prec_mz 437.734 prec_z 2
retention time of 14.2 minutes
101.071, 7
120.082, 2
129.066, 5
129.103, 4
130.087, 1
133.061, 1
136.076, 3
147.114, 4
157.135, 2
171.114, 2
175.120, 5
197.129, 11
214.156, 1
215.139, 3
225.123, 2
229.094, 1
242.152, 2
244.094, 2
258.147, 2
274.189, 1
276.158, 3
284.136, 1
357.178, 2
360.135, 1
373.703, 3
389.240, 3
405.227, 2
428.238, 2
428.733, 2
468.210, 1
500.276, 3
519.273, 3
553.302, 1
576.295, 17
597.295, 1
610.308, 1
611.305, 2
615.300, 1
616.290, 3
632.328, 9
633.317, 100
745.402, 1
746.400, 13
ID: QLDLEEK, probability 0.90 or QLDELEK, probability 0.05
The order of two neighbouring residues is in doubt.
Modifications: none; Calculated monoisotopic mass: 873.4444 Da; Matched intensity: 64%; Bonds covered: 5 of 6; Protein: Histidine triad (HIT) family protein (SAMN02745219_00078, A0A1M6AAM8); Position in protein: 75-81; Observed mass: 873.453 Da; Order not shown by the fragments: L4-E5
Assigned peaks, assuming the first:
633.317 y5
746.400 y6
101.071 a1
129.103 y1-H2O
147.114 y1
616.290 y5-NH3
276.158 y2
373.703 y6(2+)
500.276 y4-H2O
242.152 b2
258.147 y2-H2O
225.123 b2-NH3
357.178 b3
615.300 y5-H2O
130.087 y1-NH3
214.156 a2

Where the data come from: The sample was taken from Desulfofundulus sp. TPOSR. Sample conditions: strain: TPOSR (DSM 110707); genome: GCF_011393055.1; material: cells; treatment: methanol (20 mM) as electron donor; time: mid-exponential phase. Protease: trypsin. Instrument and fragmentation method: Orbitrap Exploris 480, HCD.